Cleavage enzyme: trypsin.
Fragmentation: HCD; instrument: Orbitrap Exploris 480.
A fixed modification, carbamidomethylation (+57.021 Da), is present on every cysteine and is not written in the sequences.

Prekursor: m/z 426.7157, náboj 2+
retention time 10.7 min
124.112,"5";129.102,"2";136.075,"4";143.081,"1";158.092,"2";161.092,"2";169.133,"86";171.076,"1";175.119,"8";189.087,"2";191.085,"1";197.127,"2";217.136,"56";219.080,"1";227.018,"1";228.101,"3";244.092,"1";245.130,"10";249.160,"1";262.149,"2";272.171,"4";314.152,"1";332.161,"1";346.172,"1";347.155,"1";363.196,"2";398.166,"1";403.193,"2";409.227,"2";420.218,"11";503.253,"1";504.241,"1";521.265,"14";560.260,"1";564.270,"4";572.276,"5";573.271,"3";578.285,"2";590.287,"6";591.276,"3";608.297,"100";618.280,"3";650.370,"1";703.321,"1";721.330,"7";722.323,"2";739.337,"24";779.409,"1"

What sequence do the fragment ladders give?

At charge 2+, a precursor m/z of 426.7157 gives a neutral mass of 851.417 Da.

In the y series, reading runs from the C-terminus and begins at water plus a proton (19.018):
y1 175.119: +156.101 = R
y2 262.149: +87.030 = S
y3 363.196: +101.047 = T
y4 420.218: +57.022 = G
y5 521.265: +101.047 = T
y6 608.297: +87.032 = S
y7 739.337: +131.040 = M
From the last y ion to the whole peptide (MH+): 113.09 = L/I

Reading the b ions from the N-terminus, with a proton (1.007) as the start:
b2 245.130: +244.123 = a gap that may be F + P, or L/I + M (this step gives no order)
b3 332.161: +87.031 = S
b? 591.276: +259.115 = a gap that may be C(+57.02) + V, or M + Q (this step gives no order)
Difference between MH+ less water and the last b ion: 243.14 = a gap that may be D + K, or R + S (this step gives no order)

The matching peptide is LMSTGTSR; 851.417 Da is its calculated mass. The masses do not tell L from I, so that choice is not read from the ladders.

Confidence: 99%
What each peak is:
| m/z | ion |
|---|---|
| 158.092 | y1-NH3 |
| 161.092 | int. ST-CO |
| 171.076 | int. ST-H2O |
| 175.119 | y1 |
| 189.087 | int. ST |
| 191.085 | int. MS-CO |
| 217.136 | a2 |
| 219.080 | int. MS |
| 245.130 | b2 |
| 262.149 | y2 |
| 314.152 | b3-H2O |
| 332.161 | b3 |
| 346.172 | y3-NH3 |
| 347.155 | int. STGT |
| 363.196 | y3 |
| 403.193 | y4-NH3 |
| 420.218 | y4 |
| 503.253 | y5-H2O |
| 504.241 | y5-NH3 |
| 521.265 | y5 |
| 573.271 | b6-H2O |
| 590.287 | y6-H2O |
| 591.276 | b6 |
| 608.297 | y6 |
| 721.330 | y7-H2O |
| 739.337 | y7 |